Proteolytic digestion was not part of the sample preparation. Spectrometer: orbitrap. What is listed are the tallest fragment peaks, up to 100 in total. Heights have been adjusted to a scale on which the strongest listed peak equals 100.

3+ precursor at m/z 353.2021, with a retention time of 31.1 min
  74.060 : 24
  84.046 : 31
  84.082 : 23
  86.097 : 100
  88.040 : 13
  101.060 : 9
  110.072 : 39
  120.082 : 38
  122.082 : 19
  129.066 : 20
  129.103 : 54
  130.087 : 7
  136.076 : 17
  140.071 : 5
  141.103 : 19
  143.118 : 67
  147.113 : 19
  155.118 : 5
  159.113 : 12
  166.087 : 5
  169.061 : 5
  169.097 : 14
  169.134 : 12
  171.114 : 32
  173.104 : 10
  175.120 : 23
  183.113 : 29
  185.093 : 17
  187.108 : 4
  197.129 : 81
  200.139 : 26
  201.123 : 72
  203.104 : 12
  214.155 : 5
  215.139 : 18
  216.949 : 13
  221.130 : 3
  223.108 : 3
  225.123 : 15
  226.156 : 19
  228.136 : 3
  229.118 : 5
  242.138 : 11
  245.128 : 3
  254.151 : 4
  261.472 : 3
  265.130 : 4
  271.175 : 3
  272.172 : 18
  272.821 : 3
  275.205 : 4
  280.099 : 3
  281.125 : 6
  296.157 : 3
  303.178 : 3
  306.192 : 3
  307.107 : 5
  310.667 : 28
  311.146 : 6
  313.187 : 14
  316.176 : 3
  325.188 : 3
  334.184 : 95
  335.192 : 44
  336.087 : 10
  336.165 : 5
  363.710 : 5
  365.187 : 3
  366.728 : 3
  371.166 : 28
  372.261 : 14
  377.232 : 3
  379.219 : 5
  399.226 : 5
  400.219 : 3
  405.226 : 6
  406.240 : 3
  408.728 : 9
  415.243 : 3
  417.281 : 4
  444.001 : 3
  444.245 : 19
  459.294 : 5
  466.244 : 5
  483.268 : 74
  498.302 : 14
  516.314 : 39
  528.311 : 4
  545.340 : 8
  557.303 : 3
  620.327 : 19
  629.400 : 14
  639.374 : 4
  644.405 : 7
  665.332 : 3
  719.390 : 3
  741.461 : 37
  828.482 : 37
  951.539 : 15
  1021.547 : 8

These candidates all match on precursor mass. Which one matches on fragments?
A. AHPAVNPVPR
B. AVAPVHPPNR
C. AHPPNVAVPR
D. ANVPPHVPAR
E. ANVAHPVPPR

B.

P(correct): 99%
Identified fragments: y_4 at 483.268; a_2 at 143.118; immonium H at 110.072; b_2 at 171.114; y_5++ at 310.667; y_1 at 175.120; y_5 at 620.327; y_8++ at 444.245; y_4++ at 242.138; y_7++ at 408.728; internal APVH at 405.226; y_4-NH3 at 466.244; a_3 at 214.155; y_6 at 719.390; y_7-NH3++ at 400.219; y_7+++ at 272.821